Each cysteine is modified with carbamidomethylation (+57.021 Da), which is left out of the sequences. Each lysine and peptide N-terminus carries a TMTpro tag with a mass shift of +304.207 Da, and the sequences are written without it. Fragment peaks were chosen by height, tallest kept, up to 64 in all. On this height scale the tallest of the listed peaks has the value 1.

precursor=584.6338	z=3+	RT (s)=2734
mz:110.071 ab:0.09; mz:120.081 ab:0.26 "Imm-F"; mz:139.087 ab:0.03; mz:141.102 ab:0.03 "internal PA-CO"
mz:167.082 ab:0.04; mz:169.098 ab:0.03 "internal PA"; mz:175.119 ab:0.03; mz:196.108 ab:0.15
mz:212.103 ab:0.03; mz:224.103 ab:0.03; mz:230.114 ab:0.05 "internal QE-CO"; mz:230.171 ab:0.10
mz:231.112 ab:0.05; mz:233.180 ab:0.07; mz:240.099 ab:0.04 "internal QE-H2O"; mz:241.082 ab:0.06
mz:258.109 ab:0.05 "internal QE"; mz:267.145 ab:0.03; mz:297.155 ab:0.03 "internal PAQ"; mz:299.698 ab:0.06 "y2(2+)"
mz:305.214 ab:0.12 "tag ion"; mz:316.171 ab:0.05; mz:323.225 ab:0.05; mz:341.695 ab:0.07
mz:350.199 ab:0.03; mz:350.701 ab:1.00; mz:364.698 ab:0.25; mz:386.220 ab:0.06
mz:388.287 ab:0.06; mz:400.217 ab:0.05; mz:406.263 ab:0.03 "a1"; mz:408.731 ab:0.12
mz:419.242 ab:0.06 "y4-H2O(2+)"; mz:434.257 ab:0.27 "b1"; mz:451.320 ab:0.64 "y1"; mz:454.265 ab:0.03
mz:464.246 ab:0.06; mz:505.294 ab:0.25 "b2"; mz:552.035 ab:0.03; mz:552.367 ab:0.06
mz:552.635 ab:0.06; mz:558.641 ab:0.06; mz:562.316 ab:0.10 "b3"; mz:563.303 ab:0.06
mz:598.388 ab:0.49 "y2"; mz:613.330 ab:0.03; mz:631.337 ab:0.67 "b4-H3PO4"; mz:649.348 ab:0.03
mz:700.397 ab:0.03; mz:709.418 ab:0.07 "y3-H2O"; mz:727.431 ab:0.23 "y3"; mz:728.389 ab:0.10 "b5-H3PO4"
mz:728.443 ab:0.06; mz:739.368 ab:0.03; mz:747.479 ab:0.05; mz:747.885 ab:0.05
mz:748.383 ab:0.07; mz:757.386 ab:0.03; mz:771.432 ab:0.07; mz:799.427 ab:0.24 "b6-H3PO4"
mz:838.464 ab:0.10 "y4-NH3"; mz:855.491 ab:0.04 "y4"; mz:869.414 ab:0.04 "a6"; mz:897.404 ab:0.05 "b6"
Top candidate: EAGS[+79.9663]PAQEFK
Est. probability: 99%
Modified residues: phosphorylation on S4 | Monoisotopic mass: 1750.8788 Da | Explained intensity: 56% | Cleavages seen: 7 of 9 | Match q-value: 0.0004

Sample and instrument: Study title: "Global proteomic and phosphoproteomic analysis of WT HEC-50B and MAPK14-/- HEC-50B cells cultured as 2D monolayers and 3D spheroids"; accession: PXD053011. This one is from Homo sapiens. Experimental condition: strain: HEC-50B; material: cells; time: 12 days culture; extract: phosphopeptides (Fe-NTA enrichment); mixed conditions: wild type and MAPK14 knockout, 2D monolayer and 3D spheroid; fraction: 2. The digesting enzyme was trypsin. Acquired on Orbitrap Exploris 480 with HCD.